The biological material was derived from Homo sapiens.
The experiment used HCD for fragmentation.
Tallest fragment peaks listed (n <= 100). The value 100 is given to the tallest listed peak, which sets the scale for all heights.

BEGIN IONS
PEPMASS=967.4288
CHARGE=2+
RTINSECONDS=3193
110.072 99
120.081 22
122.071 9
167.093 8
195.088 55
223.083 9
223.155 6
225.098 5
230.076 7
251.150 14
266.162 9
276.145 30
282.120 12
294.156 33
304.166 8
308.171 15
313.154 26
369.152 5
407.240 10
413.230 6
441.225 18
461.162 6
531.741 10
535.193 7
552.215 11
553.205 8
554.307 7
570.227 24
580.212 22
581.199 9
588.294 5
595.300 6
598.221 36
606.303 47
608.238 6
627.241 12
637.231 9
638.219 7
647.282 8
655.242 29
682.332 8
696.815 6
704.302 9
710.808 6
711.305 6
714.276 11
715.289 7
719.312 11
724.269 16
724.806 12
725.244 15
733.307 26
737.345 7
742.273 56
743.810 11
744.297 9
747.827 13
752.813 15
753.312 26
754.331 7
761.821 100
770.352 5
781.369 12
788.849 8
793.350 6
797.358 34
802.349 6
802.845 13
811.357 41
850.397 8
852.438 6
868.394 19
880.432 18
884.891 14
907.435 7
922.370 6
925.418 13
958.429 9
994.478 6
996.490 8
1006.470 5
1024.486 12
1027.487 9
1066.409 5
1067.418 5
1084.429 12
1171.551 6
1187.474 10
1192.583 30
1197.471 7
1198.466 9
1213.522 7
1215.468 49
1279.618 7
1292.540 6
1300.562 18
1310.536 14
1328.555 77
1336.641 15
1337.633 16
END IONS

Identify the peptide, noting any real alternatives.
#1 DNSGSHGSPTSGMLHGVFF | 0.99

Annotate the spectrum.
761.82 b16^2, 110.07 Imm-H, 1328.56 b14, 742.27 b8, 195.09 int(HG), 1215.47 b13, 606.30 y5, 811.36 b17^2, 598.22 b6, 294.16 int(HGV), 1192.58 y11, 655.24 b7, 753.31 b16-NH3^2, 733.31 b15^2, 313.15 y2, 570.23 a6, 120.08 Imm-F, 580.21 b6-H2O, 441.23 int(HGVF), 1300.56 a14, 724.27 b8-H2O, 1337.63 y13 13C, 1336.64 y13, 752.81 b16-H2O^2, 725.24 b8-NH3, 308.17 int(LHG), 251.15 int(LH), 1310.54 b14-H2O, 884.89 b18^2, 802.85 b17-NH3^2, 1084.43 b12, 724.81 b15-NH3^2, 282.12 int(GSH), 714.28 a8, 1187.47 a13, 407.24 int(LHGV), 958.43 precursor-H2O^2, 581.20 b6-NH3, 637.23 b7-H2O, 1198.47 b13-H2O 13C, 167.09 int(HG-CO), 304.17 int(GVF), 737.35 y14^2, 638.22 b7-NH3, 1279.62 y12, 230.08 b2, 1197.47 b13-H2O, 608.24 b13^2, 223.16 int(LH-CO), 802.35 b17-H2O^2, 922.37 b10-H2O, 461.16 b5, 994.48 y9, 369.15 int(SGSH), 225.10 int(SH), 1067.42 b12-H2O 13C, 1066.41 b12-H2O

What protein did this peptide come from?
Phytanoyl-CoA hydroxylase-interacting protein (PHYHIP, Q92561), residues 166 to 184.

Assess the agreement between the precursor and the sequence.
That is an error of +0.3 ppm, since the calculated m/z is 967.4285.

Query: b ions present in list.
b2, b5, b6, b7, b8, b12, b13, b14, b15, b16, b17 and b18.

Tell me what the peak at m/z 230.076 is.
m/z 230.076 corresponds to b2, i.e. the first 2 residues (DN), charge 1+.